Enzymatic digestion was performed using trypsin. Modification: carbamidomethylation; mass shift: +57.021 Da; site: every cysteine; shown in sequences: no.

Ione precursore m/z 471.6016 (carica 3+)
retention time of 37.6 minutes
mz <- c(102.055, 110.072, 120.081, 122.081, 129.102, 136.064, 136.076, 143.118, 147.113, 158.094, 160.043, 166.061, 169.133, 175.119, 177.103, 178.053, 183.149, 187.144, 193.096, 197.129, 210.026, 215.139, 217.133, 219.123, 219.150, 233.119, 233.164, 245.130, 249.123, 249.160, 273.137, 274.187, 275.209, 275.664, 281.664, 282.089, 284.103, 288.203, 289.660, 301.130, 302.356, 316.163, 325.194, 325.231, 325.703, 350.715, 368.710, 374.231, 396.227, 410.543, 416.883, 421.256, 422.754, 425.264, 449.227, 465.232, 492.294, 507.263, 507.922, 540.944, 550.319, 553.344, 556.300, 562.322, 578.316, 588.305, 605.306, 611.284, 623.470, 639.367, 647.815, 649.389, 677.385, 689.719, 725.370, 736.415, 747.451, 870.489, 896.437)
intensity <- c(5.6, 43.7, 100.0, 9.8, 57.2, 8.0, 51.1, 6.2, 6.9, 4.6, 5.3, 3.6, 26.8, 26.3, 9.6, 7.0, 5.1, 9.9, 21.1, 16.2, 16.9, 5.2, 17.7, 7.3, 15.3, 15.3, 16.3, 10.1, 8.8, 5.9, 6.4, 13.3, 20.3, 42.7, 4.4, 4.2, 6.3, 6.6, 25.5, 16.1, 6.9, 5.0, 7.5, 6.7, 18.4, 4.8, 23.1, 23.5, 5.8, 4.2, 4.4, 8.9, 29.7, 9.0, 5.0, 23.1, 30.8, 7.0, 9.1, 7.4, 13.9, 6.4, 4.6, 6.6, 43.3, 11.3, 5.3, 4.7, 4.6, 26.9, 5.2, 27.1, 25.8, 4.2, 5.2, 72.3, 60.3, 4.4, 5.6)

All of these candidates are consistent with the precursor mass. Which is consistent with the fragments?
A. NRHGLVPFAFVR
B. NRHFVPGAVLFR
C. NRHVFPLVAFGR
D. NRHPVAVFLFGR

Final answer: A, NRHGLVPFAFVR.

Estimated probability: 99%
Peak identities: 175.119 (y(1)+); 274.187 (y(2)+); 421.256 (y(3)+); 492.294 (y(4)+); 639.367 (y(5)+); 736.415 (y(6)+); 368.710 (y(6)++); 465.232 (b(4)+); 233.119 (b(4)++); 578.316 (b(5)+); 289.660 (b(5)++); 677.385 (b(6)+); 158.094 (y(1)-NH3+); 550.319 (a(5)+); 649.389 (a(6)+); 316.163 (internal PFA); 110.072 (H immonium); 120.081 (F immonium)